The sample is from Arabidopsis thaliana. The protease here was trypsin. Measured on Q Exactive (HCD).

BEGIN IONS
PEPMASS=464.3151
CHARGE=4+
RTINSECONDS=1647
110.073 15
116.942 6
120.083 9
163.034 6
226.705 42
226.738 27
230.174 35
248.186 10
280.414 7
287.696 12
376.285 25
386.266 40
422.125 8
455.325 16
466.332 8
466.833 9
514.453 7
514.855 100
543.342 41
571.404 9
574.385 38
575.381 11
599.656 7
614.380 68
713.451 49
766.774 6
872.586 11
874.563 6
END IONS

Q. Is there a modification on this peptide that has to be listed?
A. Yes. Present: a TMT 6/10/11-plex tag on the N-terminus, a TMT 6/10/11-plex tag on K8 and a TMT 6/10/11-plex tag on K11.

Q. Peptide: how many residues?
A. It contains 11 residues.

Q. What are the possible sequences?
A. (tmt)-AIEAVLPK(tmt)PTK(tmt)
Confidence in the match: 0.99
Other possibilities: -

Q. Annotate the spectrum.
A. 230.17 tag ion, 287.70 y3(2+), 376.29 y1, 455.33 PK(tmt) internal, 466.33 y4(2+), 466.83 y4(2+) isotope, 514.86 y5(2+), 543.34 b3, 574.39 y3, 575.38 y3 isotope, 614.38 b4, 713.45 b5

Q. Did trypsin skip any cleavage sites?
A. Count: 0.

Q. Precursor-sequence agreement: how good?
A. The theoretical value, m/z 464.3062, yields a relative error of +19.1 ppm.

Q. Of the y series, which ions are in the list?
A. y1, y3, y4 and y5.